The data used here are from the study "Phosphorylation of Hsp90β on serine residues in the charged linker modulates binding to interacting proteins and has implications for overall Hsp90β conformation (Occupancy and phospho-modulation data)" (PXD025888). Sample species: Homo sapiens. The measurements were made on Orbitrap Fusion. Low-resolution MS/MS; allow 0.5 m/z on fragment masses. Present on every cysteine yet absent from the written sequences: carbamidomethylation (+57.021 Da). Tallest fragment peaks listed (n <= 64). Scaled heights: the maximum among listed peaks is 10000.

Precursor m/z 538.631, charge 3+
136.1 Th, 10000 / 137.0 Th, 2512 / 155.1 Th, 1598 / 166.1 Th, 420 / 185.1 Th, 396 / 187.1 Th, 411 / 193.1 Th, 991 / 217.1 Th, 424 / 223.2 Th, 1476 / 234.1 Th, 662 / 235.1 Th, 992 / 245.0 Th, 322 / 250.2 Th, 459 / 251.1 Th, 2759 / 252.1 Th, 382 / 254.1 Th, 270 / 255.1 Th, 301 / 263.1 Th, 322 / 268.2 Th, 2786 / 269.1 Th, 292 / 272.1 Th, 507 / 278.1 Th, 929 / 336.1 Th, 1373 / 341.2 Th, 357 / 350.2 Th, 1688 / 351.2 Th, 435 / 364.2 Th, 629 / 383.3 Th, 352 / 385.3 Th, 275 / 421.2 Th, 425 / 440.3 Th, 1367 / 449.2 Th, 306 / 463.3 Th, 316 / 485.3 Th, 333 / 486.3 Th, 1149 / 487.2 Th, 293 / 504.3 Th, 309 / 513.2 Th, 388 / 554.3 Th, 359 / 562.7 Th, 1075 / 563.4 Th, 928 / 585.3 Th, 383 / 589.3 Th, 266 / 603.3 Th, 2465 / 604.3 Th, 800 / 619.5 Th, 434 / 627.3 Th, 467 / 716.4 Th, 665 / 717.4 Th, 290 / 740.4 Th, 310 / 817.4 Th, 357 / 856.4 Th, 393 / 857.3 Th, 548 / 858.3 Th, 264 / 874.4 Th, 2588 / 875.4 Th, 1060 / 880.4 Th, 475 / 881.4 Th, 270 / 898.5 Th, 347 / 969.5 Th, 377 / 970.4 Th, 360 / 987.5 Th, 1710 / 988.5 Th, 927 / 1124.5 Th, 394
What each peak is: y1 +K(+8) 155.1; y2 +L 268.2; y3 +D 383.3; y4 +G 440.3; y5 +Y 603.3; y6 +I 716.4; y7 +T 817.4; y8 +G 874.4; y9 +I 987.5; y10 +H 1124.5; y10²⁺ 562.7; y11²⁺ +L 619.5; b3 +GGY 278.1; b6 +VLH 627.3; b7 +I 740.4; b9 +GT 898.5; y2-NH3 251.1; y5-H2O 585.3; y9-H2O 969.5; b9-H2O 880.4; immonium Y 136.1; y5 M+1 604.3; y6 M+1 717.4; y8 M+1 875.4; b9-H2O M+1 881.4; y9 M+1 988.5
Call: GGYVLHIGTIYGDLK(+8)
ID confidence: confident
Close rivals: none
PTMs: a heavy SILAC label on K15
Formula: C69[13C]6H116N16[15N]2O21
Calculated monoisotopic mass: 1612.8704 Da
Order not fixed by the main ion series: G1-Y3